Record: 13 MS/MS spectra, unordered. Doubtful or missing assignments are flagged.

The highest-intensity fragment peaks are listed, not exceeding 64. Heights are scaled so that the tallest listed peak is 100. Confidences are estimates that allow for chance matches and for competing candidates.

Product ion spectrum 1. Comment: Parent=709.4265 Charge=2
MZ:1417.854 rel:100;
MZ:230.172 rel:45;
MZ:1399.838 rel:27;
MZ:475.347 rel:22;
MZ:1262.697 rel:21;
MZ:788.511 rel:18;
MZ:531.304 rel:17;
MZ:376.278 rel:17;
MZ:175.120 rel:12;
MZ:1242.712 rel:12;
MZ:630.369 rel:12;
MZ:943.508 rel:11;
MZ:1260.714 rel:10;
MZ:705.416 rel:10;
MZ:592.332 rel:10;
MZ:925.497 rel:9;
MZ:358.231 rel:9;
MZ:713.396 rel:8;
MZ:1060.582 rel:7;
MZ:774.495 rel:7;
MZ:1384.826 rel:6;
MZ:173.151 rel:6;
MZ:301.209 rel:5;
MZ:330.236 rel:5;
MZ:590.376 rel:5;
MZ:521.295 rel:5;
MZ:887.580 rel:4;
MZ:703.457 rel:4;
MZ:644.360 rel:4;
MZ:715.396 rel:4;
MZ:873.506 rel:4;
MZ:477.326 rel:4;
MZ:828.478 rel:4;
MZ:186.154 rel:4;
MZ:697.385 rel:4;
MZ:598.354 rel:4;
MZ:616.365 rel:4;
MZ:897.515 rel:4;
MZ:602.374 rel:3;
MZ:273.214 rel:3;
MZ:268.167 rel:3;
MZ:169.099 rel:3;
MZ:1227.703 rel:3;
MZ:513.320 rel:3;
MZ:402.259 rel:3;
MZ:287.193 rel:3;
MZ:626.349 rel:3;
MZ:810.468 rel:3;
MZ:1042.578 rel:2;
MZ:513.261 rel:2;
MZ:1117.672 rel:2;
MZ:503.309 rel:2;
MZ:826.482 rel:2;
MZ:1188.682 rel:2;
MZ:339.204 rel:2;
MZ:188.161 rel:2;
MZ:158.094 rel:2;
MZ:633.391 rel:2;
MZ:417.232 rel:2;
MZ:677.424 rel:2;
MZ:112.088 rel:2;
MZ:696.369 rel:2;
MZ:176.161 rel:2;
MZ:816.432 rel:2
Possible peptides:
1. (tmt)-LAEREDVK(tmt)	35%
2. anything else	65%
Neutral mass: 1416.838 Da
Matched peaks: 376.278 [y_1]; 475.347 [y_2]; 590.376 [y_3]; 828.478 [b_5]; 943.508 [b_6]; 1042.578 [b_7]; 810.468 [b_5-H2O]; 925.497 [b_6-H2O]; 1417.854 [precursor]; 112.088 [imm(R-NH3)]; 230.172 [cleaved tag]

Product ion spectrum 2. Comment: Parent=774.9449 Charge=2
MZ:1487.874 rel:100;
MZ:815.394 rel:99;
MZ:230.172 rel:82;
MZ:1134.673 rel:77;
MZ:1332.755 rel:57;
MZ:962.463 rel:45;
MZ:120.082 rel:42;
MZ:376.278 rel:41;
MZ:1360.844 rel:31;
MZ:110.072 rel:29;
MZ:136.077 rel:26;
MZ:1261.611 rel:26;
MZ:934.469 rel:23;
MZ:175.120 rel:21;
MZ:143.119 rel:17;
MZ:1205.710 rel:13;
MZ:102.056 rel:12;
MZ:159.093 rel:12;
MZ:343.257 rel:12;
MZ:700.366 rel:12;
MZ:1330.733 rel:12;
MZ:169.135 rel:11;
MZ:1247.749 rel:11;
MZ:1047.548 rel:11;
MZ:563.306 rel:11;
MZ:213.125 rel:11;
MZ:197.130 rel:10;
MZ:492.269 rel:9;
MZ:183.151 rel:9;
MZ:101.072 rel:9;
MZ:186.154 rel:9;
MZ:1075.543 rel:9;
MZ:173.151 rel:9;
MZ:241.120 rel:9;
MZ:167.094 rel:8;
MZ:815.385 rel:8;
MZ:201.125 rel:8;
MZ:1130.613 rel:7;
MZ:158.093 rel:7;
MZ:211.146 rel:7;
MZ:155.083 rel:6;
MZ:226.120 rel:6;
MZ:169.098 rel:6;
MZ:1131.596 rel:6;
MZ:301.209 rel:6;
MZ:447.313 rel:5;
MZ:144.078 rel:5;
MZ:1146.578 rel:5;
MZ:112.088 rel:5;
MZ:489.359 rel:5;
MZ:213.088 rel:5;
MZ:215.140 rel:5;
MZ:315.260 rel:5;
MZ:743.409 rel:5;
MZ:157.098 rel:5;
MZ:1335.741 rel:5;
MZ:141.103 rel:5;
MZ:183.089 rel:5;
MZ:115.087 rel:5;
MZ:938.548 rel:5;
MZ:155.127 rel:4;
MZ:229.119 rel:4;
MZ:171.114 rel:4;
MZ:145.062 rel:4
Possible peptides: unknown
Neutral mass: 1547.875 Da

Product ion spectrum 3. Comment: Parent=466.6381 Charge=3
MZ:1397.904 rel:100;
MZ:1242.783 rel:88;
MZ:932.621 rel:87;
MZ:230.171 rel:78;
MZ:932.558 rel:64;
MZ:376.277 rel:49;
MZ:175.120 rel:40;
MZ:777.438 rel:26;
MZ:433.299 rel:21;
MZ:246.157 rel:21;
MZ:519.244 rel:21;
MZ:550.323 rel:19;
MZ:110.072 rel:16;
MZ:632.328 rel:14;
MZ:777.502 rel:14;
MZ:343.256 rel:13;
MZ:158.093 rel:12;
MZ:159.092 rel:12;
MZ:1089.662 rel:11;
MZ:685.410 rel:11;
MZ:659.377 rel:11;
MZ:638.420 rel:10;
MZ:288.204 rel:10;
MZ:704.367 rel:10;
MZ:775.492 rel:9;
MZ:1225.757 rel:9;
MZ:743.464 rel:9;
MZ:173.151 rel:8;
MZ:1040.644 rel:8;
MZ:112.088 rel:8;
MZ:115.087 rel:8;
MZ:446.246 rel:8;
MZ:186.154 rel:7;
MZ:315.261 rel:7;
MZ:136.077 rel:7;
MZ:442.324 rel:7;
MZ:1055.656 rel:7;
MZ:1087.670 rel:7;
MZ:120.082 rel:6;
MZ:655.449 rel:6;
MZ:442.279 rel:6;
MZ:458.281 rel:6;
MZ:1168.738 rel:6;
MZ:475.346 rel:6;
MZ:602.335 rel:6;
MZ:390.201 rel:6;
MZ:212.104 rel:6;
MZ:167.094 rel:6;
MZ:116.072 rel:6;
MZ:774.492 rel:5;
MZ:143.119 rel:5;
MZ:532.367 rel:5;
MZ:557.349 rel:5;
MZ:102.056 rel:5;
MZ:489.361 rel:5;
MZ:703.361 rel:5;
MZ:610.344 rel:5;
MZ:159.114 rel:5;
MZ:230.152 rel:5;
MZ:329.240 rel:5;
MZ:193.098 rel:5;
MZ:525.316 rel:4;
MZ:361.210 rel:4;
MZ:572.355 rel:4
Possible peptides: none found
Neutral mass: 1396.892 Da

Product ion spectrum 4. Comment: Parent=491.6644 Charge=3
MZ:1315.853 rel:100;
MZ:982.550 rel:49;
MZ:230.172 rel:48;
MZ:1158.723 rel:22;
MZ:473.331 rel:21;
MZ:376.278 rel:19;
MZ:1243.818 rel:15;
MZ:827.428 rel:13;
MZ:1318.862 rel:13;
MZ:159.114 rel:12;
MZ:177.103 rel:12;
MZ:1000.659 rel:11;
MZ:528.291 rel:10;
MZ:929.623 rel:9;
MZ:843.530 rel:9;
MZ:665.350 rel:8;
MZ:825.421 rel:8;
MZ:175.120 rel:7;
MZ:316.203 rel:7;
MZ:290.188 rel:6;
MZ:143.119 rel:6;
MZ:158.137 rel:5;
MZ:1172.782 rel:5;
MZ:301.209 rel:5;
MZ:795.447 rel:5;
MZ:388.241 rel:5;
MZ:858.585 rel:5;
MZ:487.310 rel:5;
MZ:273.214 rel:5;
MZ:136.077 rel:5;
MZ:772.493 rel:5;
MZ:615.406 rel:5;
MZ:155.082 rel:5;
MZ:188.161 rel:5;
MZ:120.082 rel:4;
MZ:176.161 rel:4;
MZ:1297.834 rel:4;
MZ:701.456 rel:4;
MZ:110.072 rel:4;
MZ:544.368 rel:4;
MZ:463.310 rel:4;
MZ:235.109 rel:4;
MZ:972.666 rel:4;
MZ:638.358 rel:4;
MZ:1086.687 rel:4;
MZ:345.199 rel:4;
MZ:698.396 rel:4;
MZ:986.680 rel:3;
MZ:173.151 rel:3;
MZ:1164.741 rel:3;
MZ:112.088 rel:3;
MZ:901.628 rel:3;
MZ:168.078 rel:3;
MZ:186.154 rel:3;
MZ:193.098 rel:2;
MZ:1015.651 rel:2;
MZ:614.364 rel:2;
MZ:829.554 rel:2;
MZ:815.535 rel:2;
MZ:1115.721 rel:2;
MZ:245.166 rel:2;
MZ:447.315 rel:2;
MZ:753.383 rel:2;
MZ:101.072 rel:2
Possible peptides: not identified
Neutral mass: 1471.971 Da

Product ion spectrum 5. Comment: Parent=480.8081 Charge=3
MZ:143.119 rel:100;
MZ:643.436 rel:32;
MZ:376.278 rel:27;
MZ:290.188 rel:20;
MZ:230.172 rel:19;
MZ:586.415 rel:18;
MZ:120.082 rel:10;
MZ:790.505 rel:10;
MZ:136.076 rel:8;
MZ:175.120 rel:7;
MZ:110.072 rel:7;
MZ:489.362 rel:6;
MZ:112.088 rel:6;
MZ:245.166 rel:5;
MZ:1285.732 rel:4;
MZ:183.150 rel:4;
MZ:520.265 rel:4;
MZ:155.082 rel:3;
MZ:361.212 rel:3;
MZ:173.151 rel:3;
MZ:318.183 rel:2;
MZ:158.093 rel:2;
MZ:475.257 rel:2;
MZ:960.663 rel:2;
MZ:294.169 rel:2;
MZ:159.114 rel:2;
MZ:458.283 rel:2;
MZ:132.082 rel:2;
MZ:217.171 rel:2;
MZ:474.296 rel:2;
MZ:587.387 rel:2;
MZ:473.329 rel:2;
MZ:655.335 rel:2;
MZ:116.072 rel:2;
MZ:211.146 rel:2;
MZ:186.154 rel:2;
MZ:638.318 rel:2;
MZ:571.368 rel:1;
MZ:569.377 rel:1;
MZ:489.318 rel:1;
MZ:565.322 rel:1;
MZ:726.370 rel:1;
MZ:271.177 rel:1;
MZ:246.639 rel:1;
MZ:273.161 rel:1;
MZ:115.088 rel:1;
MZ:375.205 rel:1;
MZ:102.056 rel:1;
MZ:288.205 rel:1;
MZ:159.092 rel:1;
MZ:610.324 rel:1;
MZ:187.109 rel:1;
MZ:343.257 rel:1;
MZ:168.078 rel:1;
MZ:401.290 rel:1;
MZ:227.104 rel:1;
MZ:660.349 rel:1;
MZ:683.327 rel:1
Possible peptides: no confident match
Neutral mass: 1439.402 Da

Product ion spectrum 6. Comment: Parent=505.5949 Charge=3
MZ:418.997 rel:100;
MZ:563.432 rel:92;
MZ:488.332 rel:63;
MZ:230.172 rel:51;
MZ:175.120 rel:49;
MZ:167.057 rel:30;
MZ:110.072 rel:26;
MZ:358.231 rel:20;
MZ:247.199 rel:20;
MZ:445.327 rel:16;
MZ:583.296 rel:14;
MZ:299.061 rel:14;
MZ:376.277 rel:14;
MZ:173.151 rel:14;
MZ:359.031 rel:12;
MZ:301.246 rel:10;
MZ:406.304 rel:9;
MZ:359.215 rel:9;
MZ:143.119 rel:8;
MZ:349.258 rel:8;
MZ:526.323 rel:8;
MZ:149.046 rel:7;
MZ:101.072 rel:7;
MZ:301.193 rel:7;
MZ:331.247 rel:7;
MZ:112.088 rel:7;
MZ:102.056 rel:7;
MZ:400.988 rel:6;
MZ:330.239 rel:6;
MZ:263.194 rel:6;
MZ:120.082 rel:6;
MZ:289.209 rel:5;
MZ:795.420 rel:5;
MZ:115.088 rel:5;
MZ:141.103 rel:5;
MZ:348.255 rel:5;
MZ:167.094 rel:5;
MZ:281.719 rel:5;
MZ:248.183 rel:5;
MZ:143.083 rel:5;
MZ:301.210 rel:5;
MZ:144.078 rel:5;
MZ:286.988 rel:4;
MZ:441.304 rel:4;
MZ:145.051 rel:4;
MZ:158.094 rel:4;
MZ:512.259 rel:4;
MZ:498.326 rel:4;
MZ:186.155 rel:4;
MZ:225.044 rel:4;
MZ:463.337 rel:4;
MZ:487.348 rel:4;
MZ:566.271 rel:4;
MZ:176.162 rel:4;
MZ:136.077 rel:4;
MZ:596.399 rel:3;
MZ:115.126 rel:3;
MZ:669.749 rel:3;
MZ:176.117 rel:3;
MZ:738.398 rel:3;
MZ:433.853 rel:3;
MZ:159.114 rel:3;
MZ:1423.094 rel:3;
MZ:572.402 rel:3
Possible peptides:
1. (tmt)-QPAPDGHAAHER	90%
Molecular formula: C61[13C]4H100N21[15N]O20
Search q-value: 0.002
Neutral mass: 1513.763 Da
Matched peaks: 175.120 [y_1]; 512.259 [y_4]; 583.296 [y_5]; 358.231 [b_1]; 526.323 [b_3]; 738.398 [b_5]; 795.420 [b_6]; 158.094 [y_1-NH3]; 566.271 [y_5-NH3]; 330.239 [a_1]; 498.326 [a_3]; 101.072 [imm(Q)]; 102.056 [imm(E)]; 110.072 [imm(H)]; 112.088 [imm(R-NH3)]; 230.172 [cleaved tag]

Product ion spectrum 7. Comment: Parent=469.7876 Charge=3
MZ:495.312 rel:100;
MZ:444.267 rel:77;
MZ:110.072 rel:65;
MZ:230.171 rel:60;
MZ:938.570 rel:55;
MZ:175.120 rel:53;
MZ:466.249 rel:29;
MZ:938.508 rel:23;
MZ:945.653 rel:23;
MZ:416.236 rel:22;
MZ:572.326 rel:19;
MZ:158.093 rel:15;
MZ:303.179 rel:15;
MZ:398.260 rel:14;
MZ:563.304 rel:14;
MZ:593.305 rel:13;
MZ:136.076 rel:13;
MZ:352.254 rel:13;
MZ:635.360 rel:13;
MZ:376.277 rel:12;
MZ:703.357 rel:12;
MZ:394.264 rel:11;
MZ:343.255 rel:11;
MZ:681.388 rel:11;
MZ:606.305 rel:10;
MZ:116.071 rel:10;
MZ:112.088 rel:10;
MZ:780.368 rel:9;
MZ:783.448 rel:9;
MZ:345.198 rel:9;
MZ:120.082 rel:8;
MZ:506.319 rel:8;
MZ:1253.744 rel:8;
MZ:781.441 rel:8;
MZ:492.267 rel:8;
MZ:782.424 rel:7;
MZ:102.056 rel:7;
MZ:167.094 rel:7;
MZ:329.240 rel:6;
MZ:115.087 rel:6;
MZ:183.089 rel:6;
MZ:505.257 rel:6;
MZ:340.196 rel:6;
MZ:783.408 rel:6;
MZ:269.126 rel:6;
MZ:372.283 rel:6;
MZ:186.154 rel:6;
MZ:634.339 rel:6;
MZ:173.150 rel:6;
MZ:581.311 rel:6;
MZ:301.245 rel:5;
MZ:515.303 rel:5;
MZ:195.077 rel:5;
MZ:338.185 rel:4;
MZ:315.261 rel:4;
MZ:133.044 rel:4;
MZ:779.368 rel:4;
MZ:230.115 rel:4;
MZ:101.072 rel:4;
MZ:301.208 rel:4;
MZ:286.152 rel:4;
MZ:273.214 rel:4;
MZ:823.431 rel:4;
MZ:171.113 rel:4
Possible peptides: unknown
Neutral mass: 1406.341 Da

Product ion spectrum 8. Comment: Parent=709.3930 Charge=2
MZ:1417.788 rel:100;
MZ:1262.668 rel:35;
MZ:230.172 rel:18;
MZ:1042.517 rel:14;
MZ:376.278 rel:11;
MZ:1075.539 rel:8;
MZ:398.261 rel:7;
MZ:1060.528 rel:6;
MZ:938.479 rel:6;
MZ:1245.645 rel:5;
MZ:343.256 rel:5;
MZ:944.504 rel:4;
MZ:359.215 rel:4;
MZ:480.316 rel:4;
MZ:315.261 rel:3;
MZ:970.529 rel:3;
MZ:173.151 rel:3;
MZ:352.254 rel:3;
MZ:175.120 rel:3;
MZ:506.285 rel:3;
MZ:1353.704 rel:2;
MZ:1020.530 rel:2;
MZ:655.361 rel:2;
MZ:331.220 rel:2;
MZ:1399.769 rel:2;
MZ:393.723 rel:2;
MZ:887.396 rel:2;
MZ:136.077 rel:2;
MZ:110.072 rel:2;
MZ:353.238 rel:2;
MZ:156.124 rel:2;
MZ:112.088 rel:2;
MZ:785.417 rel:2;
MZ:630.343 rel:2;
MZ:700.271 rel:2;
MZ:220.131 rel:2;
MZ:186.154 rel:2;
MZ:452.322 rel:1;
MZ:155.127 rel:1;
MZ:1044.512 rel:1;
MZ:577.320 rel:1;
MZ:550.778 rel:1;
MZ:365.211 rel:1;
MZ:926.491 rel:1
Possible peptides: unassigned
Neutral mass: 1416.771 Da

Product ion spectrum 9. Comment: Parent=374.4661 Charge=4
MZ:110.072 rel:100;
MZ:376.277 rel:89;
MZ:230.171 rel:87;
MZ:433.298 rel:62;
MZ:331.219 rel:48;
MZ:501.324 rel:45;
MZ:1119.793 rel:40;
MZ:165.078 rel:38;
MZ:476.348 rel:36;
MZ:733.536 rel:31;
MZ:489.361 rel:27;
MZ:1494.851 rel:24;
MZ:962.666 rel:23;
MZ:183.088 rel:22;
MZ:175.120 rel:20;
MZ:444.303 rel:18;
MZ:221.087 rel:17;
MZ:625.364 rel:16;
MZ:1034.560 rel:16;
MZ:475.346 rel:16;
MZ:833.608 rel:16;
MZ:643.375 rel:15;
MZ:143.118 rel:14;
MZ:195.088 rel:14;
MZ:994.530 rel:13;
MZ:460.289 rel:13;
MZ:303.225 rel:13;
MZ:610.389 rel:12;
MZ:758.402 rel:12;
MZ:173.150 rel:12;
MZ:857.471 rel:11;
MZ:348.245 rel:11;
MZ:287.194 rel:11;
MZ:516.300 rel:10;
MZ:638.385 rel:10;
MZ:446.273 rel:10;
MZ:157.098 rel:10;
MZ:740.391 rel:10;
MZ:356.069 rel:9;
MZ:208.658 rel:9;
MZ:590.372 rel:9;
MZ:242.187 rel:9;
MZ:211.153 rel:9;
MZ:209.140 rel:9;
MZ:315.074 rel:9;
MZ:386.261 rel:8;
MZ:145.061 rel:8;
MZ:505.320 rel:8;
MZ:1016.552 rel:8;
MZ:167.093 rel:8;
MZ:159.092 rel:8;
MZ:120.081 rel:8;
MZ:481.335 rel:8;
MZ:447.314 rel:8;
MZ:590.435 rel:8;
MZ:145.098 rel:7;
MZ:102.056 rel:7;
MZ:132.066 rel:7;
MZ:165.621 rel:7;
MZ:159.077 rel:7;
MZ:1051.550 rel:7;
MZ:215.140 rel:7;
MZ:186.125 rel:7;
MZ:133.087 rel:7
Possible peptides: unassigned
Neutral mass: 1493.835 Da

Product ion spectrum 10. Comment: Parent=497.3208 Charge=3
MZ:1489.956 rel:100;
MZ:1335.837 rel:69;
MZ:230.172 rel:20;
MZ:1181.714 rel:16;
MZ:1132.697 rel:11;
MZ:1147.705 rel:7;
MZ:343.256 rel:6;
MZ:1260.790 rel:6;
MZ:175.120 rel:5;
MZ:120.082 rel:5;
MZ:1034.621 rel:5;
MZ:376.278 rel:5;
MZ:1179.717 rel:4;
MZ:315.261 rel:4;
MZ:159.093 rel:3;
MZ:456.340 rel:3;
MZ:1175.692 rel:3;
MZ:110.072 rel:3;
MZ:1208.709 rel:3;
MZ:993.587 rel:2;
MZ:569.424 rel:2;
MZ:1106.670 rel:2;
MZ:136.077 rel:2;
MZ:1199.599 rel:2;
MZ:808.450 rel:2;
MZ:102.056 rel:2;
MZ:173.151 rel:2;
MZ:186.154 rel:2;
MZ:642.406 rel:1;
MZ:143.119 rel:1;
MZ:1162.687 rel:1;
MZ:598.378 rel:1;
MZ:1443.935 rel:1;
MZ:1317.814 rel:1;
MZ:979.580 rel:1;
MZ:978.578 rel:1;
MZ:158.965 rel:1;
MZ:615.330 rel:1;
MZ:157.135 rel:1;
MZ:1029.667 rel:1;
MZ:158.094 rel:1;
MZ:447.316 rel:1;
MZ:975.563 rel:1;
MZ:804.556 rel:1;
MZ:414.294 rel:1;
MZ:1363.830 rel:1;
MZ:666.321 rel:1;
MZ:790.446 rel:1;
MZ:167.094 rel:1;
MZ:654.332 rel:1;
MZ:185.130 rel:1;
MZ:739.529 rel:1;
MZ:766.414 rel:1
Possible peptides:
1. (tmt)-LLLEK(tmt)M(ox)IR	35%
2. anything else	65%
Neutral mass: 1488.941 Da
Matched peaks: 175.120 [y_1]; 1034.621 [y_6]; 1147.705 [y_7]; 343.256 [b_1]; 456.340 [b_2]; 569.424 [b_3]; 158.094 [y_1-NH3]; 315.261 [a_1]; 1489.956 [precursor]; 102.056 [imm(E)]; 230.172 [cleaved tag]

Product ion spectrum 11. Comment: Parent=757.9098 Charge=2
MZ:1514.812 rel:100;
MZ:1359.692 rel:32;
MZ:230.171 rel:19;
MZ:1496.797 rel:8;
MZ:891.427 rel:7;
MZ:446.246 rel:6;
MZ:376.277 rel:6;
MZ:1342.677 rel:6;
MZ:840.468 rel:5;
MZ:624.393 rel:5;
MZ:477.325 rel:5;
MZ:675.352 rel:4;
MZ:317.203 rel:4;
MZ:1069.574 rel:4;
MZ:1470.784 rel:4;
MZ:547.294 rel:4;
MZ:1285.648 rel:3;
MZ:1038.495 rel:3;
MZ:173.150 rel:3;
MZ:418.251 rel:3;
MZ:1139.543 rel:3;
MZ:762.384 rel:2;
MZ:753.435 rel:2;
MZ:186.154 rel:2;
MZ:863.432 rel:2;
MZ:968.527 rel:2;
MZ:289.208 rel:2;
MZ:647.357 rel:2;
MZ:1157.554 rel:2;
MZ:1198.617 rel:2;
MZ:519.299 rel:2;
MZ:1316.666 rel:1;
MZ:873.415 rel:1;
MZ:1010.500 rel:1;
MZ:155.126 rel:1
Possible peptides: no peptide assigned
Neutral mass: 1513.805 Da

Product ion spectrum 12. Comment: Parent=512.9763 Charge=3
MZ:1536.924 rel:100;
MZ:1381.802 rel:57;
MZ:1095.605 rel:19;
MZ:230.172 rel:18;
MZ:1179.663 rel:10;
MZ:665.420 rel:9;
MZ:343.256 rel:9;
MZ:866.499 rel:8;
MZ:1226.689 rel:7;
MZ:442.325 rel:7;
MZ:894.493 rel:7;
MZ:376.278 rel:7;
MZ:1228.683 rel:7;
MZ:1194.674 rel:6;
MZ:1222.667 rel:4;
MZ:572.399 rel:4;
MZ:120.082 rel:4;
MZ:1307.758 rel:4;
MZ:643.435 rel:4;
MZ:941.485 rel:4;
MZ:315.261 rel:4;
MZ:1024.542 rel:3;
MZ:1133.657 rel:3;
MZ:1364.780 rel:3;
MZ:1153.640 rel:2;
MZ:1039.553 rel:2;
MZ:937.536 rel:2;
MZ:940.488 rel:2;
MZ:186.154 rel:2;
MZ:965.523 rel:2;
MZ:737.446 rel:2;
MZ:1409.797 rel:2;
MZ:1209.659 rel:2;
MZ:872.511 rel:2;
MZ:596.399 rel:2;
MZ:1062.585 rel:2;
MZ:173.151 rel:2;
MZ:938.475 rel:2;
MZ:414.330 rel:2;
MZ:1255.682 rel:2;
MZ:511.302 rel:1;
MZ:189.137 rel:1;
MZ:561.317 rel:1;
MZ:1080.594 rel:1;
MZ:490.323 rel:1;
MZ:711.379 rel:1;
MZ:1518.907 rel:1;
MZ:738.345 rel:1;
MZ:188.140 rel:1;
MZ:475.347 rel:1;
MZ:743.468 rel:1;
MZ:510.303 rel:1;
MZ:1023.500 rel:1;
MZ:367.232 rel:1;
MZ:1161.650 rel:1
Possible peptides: unidentified
Neutral mass: 1535.907 Da

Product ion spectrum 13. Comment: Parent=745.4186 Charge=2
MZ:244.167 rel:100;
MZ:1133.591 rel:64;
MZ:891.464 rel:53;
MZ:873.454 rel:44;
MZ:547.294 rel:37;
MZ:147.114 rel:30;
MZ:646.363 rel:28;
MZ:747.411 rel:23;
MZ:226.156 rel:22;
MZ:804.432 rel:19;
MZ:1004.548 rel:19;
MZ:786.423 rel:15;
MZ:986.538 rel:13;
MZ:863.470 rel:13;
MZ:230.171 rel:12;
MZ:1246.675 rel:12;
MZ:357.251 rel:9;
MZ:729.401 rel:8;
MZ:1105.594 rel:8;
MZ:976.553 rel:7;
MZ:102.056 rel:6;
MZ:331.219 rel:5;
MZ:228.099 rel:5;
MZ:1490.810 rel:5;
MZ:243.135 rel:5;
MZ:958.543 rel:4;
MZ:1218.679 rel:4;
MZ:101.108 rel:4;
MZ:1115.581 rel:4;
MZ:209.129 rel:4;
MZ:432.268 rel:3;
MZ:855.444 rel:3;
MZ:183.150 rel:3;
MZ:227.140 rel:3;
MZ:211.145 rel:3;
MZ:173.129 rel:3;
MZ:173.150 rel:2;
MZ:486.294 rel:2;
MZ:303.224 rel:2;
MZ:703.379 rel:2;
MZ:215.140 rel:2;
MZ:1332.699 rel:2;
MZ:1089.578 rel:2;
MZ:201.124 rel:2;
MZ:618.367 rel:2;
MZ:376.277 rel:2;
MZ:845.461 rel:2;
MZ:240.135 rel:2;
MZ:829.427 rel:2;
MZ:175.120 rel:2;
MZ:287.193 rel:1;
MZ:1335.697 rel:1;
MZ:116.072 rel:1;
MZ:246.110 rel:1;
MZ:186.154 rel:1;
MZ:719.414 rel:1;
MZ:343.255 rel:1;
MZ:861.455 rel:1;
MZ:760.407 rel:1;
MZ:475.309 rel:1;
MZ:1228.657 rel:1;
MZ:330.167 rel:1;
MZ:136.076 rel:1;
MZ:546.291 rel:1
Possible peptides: unidentified
Neutral mass: 1488.823 Da

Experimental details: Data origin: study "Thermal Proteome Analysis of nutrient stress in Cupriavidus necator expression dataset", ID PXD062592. Sample organism: Cupriavidus necator H16. Protein digestion was performed with trypsin. Instrument | Q Exactive. Processing: isotope clusters collapsed and converted to charge 1; other peaks left as measured.